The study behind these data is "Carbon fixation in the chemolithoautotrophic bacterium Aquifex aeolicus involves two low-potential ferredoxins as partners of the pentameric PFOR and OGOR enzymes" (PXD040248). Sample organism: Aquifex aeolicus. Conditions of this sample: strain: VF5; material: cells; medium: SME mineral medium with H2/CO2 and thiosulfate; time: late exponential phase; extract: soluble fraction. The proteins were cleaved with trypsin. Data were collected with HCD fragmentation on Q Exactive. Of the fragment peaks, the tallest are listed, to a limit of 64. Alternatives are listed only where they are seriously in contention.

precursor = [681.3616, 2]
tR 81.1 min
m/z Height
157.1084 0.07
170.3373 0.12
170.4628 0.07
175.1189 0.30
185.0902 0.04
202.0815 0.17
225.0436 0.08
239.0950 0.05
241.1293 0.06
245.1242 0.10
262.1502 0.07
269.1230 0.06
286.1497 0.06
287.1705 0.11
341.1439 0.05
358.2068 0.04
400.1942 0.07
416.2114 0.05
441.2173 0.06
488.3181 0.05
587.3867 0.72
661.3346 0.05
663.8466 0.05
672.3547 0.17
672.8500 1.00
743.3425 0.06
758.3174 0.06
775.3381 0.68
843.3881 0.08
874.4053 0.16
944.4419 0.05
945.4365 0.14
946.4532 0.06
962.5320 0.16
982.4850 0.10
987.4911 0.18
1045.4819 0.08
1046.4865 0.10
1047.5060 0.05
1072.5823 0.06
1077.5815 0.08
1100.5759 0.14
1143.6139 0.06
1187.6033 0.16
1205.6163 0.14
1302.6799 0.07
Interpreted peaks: {"y1-H2O": 157.1084, "y1": 175.1189, "y2-NH3": 245.1242, "y2": 262.1502, "b2-NH3": 269.1230, "b2": 286.1497, "ENP internal": 341.1439, "y3-NH3": 358.2068, "b3": 400.1942, "y4": 488.3181, "y5": 587.3867, "prec-H2O++": 672.3547, "prec-NH3++": 672.8500, "b6-NH3": 758.3174, "b6": 775.3381, "b7": 874.4053, "y8": 962.5320, "b8": 987.4911, "a9": 1072.5823, "b9": 1100.5759, "b10": 1187.6033, "y10": 1205.6163}
Rank 1: RENPYDVLISR
Chance of being right: 99%
Runners-up: -
Chemical formula: C59H96N18O19 | Theoretical neutral mass: 1360.7099 Da | Cleavages seen: 8 of 10 | Organism: Aquifex aeolicus | Measured neutral mass: 1360.709 Da | Order taken from the database: P4-D6
Further peaks fit a co-eluting peptide: SGGLTTTTAEM[+15.9949]FK [z=2] - b3 202.0815, b5 416.2114, y3 441.2173, y7 843.3881, y8 944.4419, y9 1045.4819